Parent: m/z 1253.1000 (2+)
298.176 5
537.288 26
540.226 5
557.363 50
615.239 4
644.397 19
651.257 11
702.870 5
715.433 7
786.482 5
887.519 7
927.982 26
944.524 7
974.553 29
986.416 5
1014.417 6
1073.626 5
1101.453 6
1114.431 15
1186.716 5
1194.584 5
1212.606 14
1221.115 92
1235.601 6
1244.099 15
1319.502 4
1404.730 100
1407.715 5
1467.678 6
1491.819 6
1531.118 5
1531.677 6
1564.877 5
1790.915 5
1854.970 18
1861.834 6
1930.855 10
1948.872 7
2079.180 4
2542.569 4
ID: SSSSSSQPEHSAM(ox)LVSTAASPSLIK
ID confidence: good
Competing matches: none
Mods: oxidation on M13
Chemical formula: C103H173N29O41S
Theoretical neutral mass: 2504.2064 Da
Mass error: -8.4 ppm
Bond coverage: 11 of 24
From protein: Lamina-associated polypeptide 2, isoform alpha (TMPO, P42166)
Location: 291-315
Species: Homo sapiens
Observed mass: 2504.185 Da
Peak assignments:
- 298.18: internal PSL
- 557.36: y5
- 644.40: y6
- 651.26: b7
- 715.43: y7
- 786.48: y8
- 887.52: y9
- 927.98: y18 2+
- 974.55: y10
- 986.42: a10
- 1014.42: b10
- 1073.63: y11
- 1101.45: b11
- 1186.72: y12
- 1221.12: p-CH4SO 2+
- 1244.10: p-H2O 2+
- 1319.50: b13
- 1467.68: b15-CH4SO
- 1491.82: y15
- 1531.68: b15
- 1564.88: y16-CH4SO
- 1854.97: y18
- 1861.83: b19
- 1930.86: b20-H2O
- 1948.87: b20

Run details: Source organism: Homo sapiens. Experimental condition: run type: fraction series; strain: HEK293; material: cells; dose: 250 µg peptide; fraction: 06. Digested with trypsin. Fragmentation: HCD.